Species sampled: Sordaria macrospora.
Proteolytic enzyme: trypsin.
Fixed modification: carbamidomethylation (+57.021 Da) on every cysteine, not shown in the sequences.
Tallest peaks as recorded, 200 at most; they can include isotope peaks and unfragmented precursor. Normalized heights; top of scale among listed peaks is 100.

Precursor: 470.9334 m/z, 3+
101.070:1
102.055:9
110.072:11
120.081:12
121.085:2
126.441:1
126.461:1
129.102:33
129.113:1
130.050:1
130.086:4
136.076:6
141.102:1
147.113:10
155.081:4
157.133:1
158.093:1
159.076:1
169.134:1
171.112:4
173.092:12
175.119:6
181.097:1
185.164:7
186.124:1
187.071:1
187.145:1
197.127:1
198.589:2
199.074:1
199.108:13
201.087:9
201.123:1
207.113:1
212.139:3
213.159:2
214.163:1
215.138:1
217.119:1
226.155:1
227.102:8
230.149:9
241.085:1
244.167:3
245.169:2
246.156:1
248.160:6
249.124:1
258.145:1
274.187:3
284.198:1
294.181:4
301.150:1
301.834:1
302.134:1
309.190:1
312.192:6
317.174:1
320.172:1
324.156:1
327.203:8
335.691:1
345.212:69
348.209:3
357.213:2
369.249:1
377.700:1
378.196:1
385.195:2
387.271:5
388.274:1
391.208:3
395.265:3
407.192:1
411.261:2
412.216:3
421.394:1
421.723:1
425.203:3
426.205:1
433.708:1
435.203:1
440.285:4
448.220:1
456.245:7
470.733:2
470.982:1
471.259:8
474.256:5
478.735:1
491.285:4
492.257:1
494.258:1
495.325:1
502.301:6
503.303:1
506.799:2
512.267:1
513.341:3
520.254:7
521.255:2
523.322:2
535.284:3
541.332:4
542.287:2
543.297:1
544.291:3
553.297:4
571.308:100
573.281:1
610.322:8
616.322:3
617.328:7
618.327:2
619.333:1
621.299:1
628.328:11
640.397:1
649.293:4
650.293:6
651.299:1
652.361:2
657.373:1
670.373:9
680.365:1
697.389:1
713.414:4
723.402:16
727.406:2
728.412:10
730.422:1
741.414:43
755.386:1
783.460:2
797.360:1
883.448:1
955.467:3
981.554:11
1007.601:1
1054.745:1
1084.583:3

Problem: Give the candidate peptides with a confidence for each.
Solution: AETKPTIVPEPTK (very strong)

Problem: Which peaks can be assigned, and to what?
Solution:
| m/z | ion |
|---|---|
| 147.11 | y1+ |
| 248.16 | y2+ |
| 345.21 | y3+ |
| 474.26 | y4+ |
| 571.31 | y5+ |
| 670.37 | y6+ |
| 335.69 | y6++ |
| 783.46 | y7+ |
| 981.55 | y9+ |
| 491.29 | y9++ |
| 201.09 | b2+ |
| 302.13 | b3+ |
| 628.33 | b6+ |
| 741.41 | b7+ |
| 129.10 | y1-H2O+ |
| 130.09 | y1-NH3+ |
| 230.15 | y2-H2O+ |
| 327.20 | y3-H2O+ |
| 456.25 | y4-H2O+ |
| 553.30 | y5-H2O+ |
| 652.36 | y6-H2O+ |
| 412.22 | b4-H2O+ |
| 610.32 | b6-H2O+ |
| 723.40 | b7-H2O+ |
| 173.09 | a2+ |
| 713.41 | a7+ |
| 169.13 | int. VP-CO |
| 171.11 | int. PT-CO |
| 181.10 | int. PT-H2O |
| 185.16 | int. IV-CO |
| 187.15 | int. TI-CO |
| 197.13 | int. VP |
| 199.11 | int. PT |
| 213.16 | int. IV |
| 215.14 | int. TI |
| 226.16 | int. KP |
| 227.10 | int. PE |
| 294.18 | int. PTI-H2O |
| 312.19 | int. PTI |
| 324.16 | int. PEP |
| 411.26 | int. PTIV |
| 425.20 | int. PEPT |
| 440.29 | int. KPTI |
| 102.06 | immonium E |
| 214.16 | int. IV isotope |
| 426.21 | int. PEPT isotope |

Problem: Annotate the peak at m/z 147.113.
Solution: What appears at m/z 147.113 is y1+, namely the last residue (K), charge 1+.

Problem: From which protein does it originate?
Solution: Rad4-domain-containing protein (SMACR_03460, A0A8S8ZVN2), residues 79 to 91.